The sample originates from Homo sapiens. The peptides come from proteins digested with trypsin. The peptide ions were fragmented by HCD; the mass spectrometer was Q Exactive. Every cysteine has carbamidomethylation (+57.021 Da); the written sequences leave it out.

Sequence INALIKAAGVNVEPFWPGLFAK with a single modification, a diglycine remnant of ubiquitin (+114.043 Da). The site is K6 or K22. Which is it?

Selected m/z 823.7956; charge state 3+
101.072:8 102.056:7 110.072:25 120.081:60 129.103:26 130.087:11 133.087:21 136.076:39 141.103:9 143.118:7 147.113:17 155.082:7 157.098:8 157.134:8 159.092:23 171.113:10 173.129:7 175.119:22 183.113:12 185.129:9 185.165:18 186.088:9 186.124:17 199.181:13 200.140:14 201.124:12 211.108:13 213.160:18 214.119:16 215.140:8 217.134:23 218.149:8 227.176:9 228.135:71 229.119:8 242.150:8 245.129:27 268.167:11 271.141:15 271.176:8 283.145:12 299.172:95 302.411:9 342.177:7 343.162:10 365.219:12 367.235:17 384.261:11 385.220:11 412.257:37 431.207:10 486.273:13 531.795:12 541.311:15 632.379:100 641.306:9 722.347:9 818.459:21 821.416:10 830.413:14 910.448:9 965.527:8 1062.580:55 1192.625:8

With the modification on K6 there is a fit to y6 at 632.379, y7 at 818.459 and y9 at 1062.580; with it on K22 there is not. The site is K6: INALIK(gg)AAGVNVEPFWPGLFAK.

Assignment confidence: almost certain
Assigned peaks: 147.11 -> y1, 218.15 -> y2, 365.22 -> y3, 183.11 -> y3^2, 268.17 -> y5^2, 632.38 -> y6, 818.46 -> y7, 965.53 -> y8, 1062.58 -> y9, 531.80 -> y9^2, 228.14 -> b2, 299.17 -> b3, 412.26 -> b4, 129.10 -> y1-H2O, 130.09 -> y1-NH3, 201.12 -> y2-NH3, 211.11 -> b2-NH3, 200.14 -> a2, 271.18 -> a3, 384.26 -> a4, 143.12 -> int GL-CO, 155.08 -> int PG, 157.10 -> int GV, 157.13 -> int AL-CO, 171.11 -> int GL, 185.13 -> int AL, 186.09 -> int NA, 186.12 -> int VN-CO, 199.18 -> int LI-CO, 214.12 -> int VN, 217.13 -> int PF-CO, 227.18 -> int LI, 229.12 -> int VE, 245.13 -> int PF, 271.14 -> int GVN, 342.18 -> int AGVN, 343.16 -> int NVE, 385.22 -> int K(gg)AA, 431.21 -> int PFW, 486.27 -> int PGLFA, 102.06 -> immonium E, 120.08 -> immonium F, 159.09 -> immonium W